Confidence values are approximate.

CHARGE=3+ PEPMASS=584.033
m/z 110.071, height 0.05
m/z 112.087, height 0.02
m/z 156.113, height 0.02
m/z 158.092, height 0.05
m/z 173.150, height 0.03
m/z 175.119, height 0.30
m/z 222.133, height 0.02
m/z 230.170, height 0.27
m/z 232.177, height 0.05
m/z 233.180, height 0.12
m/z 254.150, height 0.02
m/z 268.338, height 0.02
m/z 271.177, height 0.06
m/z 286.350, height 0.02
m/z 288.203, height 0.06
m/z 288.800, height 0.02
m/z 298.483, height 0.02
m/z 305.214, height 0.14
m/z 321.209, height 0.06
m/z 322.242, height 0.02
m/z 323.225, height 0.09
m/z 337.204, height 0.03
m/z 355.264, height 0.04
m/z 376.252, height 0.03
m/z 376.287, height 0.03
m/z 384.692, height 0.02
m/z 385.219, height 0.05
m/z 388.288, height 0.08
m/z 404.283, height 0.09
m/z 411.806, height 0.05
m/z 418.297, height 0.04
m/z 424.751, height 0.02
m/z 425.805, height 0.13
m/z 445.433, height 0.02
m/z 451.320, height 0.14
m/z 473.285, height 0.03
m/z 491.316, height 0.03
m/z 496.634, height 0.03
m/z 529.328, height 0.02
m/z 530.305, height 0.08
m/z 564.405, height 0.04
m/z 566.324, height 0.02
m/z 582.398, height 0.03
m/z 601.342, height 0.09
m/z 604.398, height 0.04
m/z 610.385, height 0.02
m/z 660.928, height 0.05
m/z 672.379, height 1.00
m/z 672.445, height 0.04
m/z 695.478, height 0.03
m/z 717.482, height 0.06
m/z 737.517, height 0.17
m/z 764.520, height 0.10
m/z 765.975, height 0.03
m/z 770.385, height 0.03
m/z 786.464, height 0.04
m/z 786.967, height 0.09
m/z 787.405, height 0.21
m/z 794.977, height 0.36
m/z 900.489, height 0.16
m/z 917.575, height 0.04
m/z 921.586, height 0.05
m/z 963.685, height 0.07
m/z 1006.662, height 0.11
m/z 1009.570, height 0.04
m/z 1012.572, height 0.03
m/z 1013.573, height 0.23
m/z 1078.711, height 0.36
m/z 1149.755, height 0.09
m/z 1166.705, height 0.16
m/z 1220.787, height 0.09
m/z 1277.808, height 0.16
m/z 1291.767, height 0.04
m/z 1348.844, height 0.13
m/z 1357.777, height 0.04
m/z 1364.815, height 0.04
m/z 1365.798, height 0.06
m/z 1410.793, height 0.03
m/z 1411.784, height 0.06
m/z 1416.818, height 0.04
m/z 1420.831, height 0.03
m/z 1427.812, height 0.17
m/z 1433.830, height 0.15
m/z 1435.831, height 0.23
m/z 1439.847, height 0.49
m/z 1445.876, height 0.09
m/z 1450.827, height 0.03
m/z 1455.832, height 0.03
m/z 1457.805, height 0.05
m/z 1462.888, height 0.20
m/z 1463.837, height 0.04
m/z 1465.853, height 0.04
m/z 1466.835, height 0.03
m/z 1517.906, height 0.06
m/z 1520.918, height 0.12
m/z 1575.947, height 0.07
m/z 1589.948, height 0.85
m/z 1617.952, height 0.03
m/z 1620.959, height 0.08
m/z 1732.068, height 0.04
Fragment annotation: 672.379: y7, 1078.711: b4, 175.119: y1, 1013.573: y10, 787.405: y8, 1462.888: b9, 737.517: b1, 1277.808: b7, 900.489: y9, 305.214: intact tag, 425.805: b2++, 1348.844: b8, 601.342: y6, 1220.787: b6, 1149.755: b5, 530.305: y5, 963.685: b3, 271.177: y2-NH3, 288.203: y2, 158.092: y1-NH3, 385.219: y3-NH3, 770.385: y8-NH3, 473.285: y4, 112.087: imm(R-NH3)
Peptide call: [TMTpro]-K[TMTpro]LLDAAGANLR
P(correct): 99%
PTMs: a TMTpro tag on the N-terminus and a TMTpro tag on K1
Formula: C65[13C]14H138N18[15N]4O21
Theoretical neutral mass: 1749.0758 Da
Backbone bonds with an ion: 10 of 10
From protein: Glyoxylate reductase/hydroxypyruvate reductase (Grhpr, Q91Z53)

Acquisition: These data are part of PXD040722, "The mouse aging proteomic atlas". Biological source: Mus musculus. Experimental condition: strain: C57BL/6J; genotype: wild type; mixed in run: ages 6, 15, 24 and 30 months. The protein sample was treated with trypsin for digestion. Run on Orbitrap Fusion Lumos.